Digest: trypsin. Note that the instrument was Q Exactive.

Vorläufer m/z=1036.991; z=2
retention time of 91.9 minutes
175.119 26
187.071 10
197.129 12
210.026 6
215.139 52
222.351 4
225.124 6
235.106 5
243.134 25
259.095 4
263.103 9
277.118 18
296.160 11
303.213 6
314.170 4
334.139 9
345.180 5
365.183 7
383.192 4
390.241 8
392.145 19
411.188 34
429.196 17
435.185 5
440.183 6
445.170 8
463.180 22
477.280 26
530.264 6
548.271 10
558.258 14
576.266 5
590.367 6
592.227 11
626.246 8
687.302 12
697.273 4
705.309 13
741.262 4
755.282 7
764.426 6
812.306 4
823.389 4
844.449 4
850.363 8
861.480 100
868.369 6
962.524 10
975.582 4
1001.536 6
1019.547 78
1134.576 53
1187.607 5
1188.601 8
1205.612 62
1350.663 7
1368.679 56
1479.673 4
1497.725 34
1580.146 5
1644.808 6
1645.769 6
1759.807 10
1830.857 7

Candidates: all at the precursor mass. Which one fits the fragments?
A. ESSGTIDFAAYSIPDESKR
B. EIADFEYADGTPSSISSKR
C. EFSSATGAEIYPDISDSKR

B

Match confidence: high
Assigned peaks: y1 (175.119), y2 (303.213), y3 (390.241), y4 (477.280), y5 (590.367), y7 (764.426), y8 (861.480), y9 (962.524), y10 (1019.547), y11 (1134.576), y12 (1205.612), y13 (1368.679), y14 (1497.725), y15 (1644.808), y16 (1759.807), y17 (1830.857), b2 (243.134), b3 (314.170), b4 (429.196), b5 (576.266), b6 (705.309), b7 (868.369), y8-NH3 (844.449), y10-H2O (1001.536), y12-H2O (1187.607), y12-NH3 (1188.601), y13-H2O (1350.663), b2-H2O (225.124), b3-H2O (296.160), b4-H2O (411.188), b5-H2O (558.258), b6-H2O (687.302), b7-H2O (850.363), a2 (215.139), a5 (548.271), int(AD) (187.071), int(YA) (235.106), int(DF) (263.103), int(FE) (277.118), int(ADF) (334.139), int(DFE) (392.145), int(FEY) (440.183), int(ADFE) (463.180)